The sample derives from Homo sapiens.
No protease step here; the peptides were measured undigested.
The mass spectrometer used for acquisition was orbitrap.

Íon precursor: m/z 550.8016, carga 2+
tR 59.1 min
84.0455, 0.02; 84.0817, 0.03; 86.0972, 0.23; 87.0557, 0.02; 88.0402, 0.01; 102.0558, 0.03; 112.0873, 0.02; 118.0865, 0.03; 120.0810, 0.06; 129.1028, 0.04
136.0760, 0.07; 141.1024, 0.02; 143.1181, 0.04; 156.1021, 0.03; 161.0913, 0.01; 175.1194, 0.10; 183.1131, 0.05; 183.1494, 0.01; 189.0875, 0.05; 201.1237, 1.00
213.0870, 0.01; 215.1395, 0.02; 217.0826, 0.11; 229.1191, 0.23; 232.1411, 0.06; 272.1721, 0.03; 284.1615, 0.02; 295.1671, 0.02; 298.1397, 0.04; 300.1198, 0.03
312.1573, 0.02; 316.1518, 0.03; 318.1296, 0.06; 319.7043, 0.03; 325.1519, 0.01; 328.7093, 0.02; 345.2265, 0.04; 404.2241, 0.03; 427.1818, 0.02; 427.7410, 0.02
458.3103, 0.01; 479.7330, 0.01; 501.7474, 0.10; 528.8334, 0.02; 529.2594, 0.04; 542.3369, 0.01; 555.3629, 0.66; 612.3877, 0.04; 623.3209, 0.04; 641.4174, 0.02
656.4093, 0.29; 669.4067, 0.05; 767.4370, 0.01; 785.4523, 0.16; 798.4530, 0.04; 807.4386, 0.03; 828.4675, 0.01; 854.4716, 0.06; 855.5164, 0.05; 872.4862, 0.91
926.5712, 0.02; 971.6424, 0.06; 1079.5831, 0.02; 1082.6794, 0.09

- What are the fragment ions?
  175.1194  y1
232.1411  y2
345.2265  y3
458.3103  y4
555.3629  y5
656.4093  y6
328.7093  y6^2+
785.4523  y7
872.4862  y8
229.1191  b2
316.1518  b3
319.7043  y6-18^2+
767.4370  y7-18
854.4716  y8-18
427.7410  y8-18^2+
298.1397  b3-18
427.1818  b4-18
88.0402  a1
201.1237  a2
189.0875  internal-SE-28
217.0826  internal-SE
300.1198  internal-SET-18
318.1296  internal-SET
84.0455  E-18 immonium
86.0972  L/I immonium
102.0558  E immonium
112.0873  R-17 immonium

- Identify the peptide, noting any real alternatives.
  {"DISETPIIGR": "99%"}